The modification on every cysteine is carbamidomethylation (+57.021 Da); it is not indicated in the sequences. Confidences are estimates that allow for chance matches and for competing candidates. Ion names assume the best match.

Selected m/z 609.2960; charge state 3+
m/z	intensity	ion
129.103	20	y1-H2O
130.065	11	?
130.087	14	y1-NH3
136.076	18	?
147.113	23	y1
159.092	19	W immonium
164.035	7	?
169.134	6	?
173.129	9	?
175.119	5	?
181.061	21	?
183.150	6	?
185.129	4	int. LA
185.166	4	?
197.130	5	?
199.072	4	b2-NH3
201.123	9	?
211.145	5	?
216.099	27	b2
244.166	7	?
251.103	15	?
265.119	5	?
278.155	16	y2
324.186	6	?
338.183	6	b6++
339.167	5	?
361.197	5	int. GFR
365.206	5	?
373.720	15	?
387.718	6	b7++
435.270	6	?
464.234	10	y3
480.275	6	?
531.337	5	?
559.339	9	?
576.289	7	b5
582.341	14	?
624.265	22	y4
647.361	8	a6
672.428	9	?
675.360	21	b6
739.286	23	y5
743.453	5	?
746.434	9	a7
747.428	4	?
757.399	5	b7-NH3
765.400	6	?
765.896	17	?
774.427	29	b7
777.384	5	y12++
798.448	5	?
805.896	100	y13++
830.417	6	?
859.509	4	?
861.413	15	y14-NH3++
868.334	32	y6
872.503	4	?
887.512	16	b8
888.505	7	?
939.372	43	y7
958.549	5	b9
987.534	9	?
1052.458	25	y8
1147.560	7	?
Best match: SQGFRVVLAEDCWMK, probability 99%
Modified residues: only the fixed ones
Formula: C80H124N22O23S2
Precursor mass error: +0.6 ppm
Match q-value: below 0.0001
Measured neutral mass: 1824.866 Da
Stretches of unproven order: S1-Q2, F4-R5

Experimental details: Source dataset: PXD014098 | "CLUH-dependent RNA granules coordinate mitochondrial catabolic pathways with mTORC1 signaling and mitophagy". The sample material stems from Mus musculus. The peptides come from proteins digested with trypsin. Spectra were recorded on Q Exactive using HCD fragmentation.